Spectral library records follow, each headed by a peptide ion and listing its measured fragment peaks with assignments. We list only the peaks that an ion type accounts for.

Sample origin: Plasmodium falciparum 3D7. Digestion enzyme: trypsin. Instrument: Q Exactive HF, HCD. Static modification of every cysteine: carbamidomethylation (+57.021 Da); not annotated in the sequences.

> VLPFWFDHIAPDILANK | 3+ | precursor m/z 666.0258
BEGIN PEAKS
* 147.112 ... 17 y1
* 159.091 ... 16 immonium W
* 185.164 ... 100 a2
* 213.159 ... 24 b2
* 244.128 ... 15 y2-NH3
* 261.155 ... 43 y2
* 326.169 ... 22 int. PDI
* 332.191 ... 33 y3
* 385.721 ... 10 y7++
* 397.207 ... 9 int. IAPD
* 400.157 ... 10 int. FDH
* 431.206 ... 16 int. PFW
* 439.253 ... 9 int. PDIL
* 445.275 ... 22 y4
* 510.292 ... 22 int. PDILA
* 558.359 ... 18 y5
* 586.237 ... 8 int. WFDH
* 693.301 ... 27 int. PFWFD
* 753.412 ... 7 y7-NH3
* 770.442 ... 52 y7
* 830.359 ... 45 int. PFWFDH
* 841.474 ... 48 y8
* 843.939 ... 8 y14++
* 892.466 ... 10 y15++
* 954.558 ... 15 y9
* 1091.611 ... 11 y10
* 1206.647 ... 7 y11
END PEAKS
Estimated probability: 0.99

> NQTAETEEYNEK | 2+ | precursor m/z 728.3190
BEGIN PEAKS
* 101.072 ... 12 immonium Q
* 102.056 ... 16 immonium E
* 129.103 ... 37 y1-H2O
* 130.086 ... 32 y1-NH3
* 136.075 ... 19 immonium Y
* 147.113 ... 39 y1
* 213.087 ... 12 int. ET-H2O
* 226.083 ... 100 b2-NH3
* 231.099 ... 9 int. ET
* 243.109 ... 92 b2
* 258.145 ... 15 y2-H2O
* 259.093 ... 11 int. EE
* 276.156 ... 19 y2
* 278.111 ... 16 int. YN
* 326.144 ... 27 b3-H2O
* 342.129 ... 12 int. ETE-H2O
* 360.140 ... 19 int. ETE
* 373.174 ... 17 y3-NH3
* 390.197 ... 58 y3
* 553.260 ... 57 y4
* 682.308 ... 30 y5
* 811.343 ... 29 y6
* 912.395 ... 65 y7
* 1023.417 ... 14 y8-H2O
* 1024.422 ... 15 y8-NH3
* 1041.435 ... 49 y8
* 1112.473 ... 40 y9
* 1213.524 ... 66 y10
END PEAKS
Estimated probability: 0.99

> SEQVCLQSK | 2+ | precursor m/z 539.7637
BEGIN PEAKS
* 84.045 ... 37 immonium E-H2O
* 84.081 ... 14 immonium K-NH3
* 86.097 ... 17 immonium L/I
* 101.071 ... 93 immonium Q
* 102.055 ... 10 immonium E
* 129.102 ... 22 y1-H2O
* 130.087 ... 8 y1-NH3
* 133.043 ... 17 immonium C(cam)
* 147.113 ... 16 y1
* 189.087 ... 100 a2
* 198.087 ... 5 int. QS-H2O
* 199.071 ... 7 b2-H2O
* 200.140 ... 13 int. QV-CO
* 216.098 ... 7 int. QS
* 216.135 ... 8 y2-H2O
* 217.082 ... 56 b2
* 228.135 ... 7 int. QV
* 234.145 ... 33 y2
* 240.099 ... 8 int. EQ-H2O
* 242.149 ... 5 int. LQ
* 246.127 ... 17 int. CL-CO
* 258.109 ... 6 int. EQ
* 260.107 ... 13 int. VC
* 274.121 ... 13 int. CL
* 327.130 ... 5 b3-H2O
* 344.192 ... 19 y3-H2O
* 345.139 ... 21 b3
* 345.179 ... 24 y3-NH3
* 362.203 ... 24 y3
* 373.191 ... 5 int. VCL
* 388.164 ... 8 int. QVC
* 402.180 ... 18 int. CLQ
* 422.721 ... 26 y7-H2O++
* 475.288 ... 29 y4
* 617.312 ... 5 y5-H2O
* 618.295 ... 6 y5-NH3
* 635.318 ... 63 y5
* 734.386 ... 36 y6
* 844.433 ... 6 y7-H2O
* 845.424 ... 22 y7-NH3
* 862.441 ... 14 y7
END PEAKS
Estimated probability: 0.99